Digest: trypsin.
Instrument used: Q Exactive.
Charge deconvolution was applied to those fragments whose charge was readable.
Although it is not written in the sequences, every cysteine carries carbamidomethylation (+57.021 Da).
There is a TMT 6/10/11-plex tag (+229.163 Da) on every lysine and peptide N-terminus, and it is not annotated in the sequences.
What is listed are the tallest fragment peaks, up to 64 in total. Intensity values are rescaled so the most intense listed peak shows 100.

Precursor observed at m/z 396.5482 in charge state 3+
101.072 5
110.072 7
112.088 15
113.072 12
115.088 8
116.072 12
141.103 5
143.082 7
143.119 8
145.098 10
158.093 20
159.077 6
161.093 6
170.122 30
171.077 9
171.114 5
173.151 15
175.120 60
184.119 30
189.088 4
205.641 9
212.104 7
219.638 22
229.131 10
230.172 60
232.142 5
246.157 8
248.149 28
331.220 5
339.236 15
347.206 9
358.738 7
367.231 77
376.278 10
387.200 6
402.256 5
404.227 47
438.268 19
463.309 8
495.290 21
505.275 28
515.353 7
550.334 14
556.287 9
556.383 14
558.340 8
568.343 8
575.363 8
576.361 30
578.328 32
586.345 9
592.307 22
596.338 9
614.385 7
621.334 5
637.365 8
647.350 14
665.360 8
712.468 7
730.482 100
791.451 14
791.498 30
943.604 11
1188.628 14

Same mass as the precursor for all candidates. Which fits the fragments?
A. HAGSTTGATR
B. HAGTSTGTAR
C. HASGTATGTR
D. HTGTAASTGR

Answer: B
Per candidate, the matched b and y ions number 10 for A, 13 for B, 6 for C and 4 for D.

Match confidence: 99%
Fragment annotation: b1 367.231 | tag ion 230.172 | y1 175.120 | y4 404.227 | b4-H2O 578.328 | b1++ 184.119 | y5 505.275 | b3++ 248.149 | b2++ 219.638 | y6 592.307 | b3 495.290 | y1-NH3 158.093 | b2 438.268 | a1 339.236 | imm R-NH3 112.088 | y2-NH3 229.131 | int. TS-H2O 171.077 | y3 347.206 | b4 596.338 | b5-H2O 665.360 | a4 568.343 | y2 246.157 | imm H 110.072 | int. GT 159.077 | y4-NH3 387.200 | int. TS-CO 161.093 | int. TS 189.088